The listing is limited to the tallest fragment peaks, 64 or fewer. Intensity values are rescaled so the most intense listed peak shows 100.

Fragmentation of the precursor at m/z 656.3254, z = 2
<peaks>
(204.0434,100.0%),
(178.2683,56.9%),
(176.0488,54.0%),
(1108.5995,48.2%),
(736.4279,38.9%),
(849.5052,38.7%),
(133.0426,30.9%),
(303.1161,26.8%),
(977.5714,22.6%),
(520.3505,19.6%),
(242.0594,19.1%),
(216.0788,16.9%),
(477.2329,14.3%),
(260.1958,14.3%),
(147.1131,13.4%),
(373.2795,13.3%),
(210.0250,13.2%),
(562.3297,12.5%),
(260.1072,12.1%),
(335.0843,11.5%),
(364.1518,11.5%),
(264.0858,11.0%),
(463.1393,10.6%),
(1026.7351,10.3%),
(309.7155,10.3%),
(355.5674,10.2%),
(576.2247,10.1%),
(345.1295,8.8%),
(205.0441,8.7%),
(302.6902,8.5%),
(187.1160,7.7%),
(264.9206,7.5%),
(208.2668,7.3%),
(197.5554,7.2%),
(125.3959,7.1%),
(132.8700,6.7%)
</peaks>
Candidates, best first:
  [Carbamyl]-C[Carbamidomethyl]MQLTDFILK [0.90]
Calculated mass: 1310.6363 Da; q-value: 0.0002; Order not fixed by the main ion series: T5-D6
Labelled peaks: b(1) 204.0434, a(1) 176.0488, y(9) 1108.5995, y(6) 736.4279, y(7) 849.5052, Imm-C(cam) 133.0426, y(8) 977.5714, y(4) 520.3505, int. LTDF 477.2329, y(2) 260.1958, y(1) 147.1131, y(3) 373.2795, int. MQ 260.1072, b(2) 335.0843, int. TDF 364.1518, b(3) 463.1393, b(4) 576.2247

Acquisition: Derived from Mus musculus. Recorded for this sample: material: liver; time: adult; extract: 80S ribosome (monosome) proteins. Peptides were generated by digestion with trypsin. The instrument in this experiment was Orbitrap Fusion Lumos; ions were fragmented by HCD.